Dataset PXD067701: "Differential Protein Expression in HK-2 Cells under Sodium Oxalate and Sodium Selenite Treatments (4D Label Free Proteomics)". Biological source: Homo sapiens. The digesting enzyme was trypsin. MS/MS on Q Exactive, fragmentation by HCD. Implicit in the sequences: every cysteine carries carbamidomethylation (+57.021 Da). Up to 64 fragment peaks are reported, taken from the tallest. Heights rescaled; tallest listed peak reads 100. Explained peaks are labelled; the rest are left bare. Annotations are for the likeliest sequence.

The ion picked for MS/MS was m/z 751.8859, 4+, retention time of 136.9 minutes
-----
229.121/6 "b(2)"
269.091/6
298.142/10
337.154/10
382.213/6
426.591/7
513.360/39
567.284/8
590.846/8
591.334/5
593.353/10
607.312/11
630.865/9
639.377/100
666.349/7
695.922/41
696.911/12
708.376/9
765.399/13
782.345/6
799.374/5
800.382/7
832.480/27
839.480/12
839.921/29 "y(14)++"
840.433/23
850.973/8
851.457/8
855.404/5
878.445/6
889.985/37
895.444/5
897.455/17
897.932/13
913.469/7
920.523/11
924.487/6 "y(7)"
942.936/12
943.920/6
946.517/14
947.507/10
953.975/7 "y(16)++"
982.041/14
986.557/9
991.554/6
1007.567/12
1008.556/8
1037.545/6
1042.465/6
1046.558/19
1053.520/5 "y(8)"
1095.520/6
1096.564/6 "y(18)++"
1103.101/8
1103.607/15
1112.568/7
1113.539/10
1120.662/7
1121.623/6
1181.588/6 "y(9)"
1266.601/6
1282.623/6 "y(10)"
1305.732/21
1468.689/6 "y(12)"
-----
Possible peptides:
1) EVPAESVTVWIDPLDATQEYTEDLRK (strong, 90%)
Mods: none | Formula: C133H206N32O47 | Calculated monoisotopic mass: 3003.4713 Da | Mass error: +14.4 ppm | Intensity explained: 10% | Bonds covered: 9 of 25 | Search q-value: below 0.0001 | Taxon: Homo sapiens | Observed mass: 3003.514 Da | Order not fixed by the main ion series: E1-V2, P3-T8, V9-W10, I11-D12, P13-L14, D15-A16, Y20-K26